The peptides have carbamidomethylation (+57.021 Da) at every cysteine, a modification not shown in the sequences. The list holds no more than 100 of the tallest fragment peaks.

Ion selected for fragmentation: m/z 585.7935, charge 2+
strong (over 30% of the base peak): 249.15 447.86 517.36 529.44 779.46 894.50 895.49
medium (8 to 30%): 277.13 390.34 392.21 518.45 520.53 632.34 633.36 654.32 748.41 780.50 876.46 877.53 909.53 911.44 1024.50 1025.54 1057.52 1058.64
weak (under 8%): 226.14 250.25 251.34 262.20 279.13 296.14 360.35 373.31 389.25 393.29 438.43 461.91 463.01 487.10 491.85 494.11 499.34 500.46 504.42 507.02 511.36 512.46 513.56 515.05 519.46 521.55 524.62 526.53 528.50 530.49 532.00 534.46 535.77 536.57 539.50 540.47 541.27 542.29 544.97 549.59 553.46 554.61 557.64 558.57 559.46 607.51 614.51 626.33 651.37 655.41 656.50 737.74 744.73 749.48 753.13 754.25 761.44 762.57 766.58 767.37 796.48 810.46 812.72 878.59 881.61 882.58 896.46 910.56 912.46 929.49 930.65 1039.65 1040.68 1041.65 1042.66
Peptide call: IYDFDRVDK - confident
Mods: none
Chemical formula: C53H79N13O17
Bond coverage: 8 of 8
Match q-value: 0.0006
Source protein: Mannnose-6 phosphate isomerase (pmi, Q600G3)
Identified fragments:
mz,ion
894.50,y7
529.44,y8²⁺
895.49,y7 isotope
517.36,y4
779.46,y6
447.86,y7²⁺
249.15,a2
1024.50,b8
1057.52,y8
392.21,b3
780.50,y6 isotope
390.34,y6²⁺
1025.54,b8 isotope
632.34,y5
1058.64,y8 isotope
876.46,y7-H2O
277.13,b2
520.53,y8-H2O²⁺
909.53,b7
654.32,b5
518.45,y4 isotope
810.46,b6
761.44,y6-H2O
262.20,y2
655.41,b5 isotope
910.56,b7 isotope
499.34,y4-H2O
393.29,b3 isotope
762.57,y6-H2O isotope

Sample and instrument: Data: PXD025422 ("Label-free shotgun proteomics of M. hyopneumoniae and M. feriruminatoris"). Species listed for the study: Mesomycoplasma hyopneumoniae 232 and Mycoplasma feriruminatoris. Conditions of this sample: strain: 232; material: cells; medium: Hayflick medium without glucose with 0.5% sodium pyruvate; time: 48 h growth. The peptides come from proteins digested with trypsin. Peptides were fragmented with CID and the spectra were recorded on LTQ Orbitrap Velos. Fragment m/z values are accurate only to about 0.5.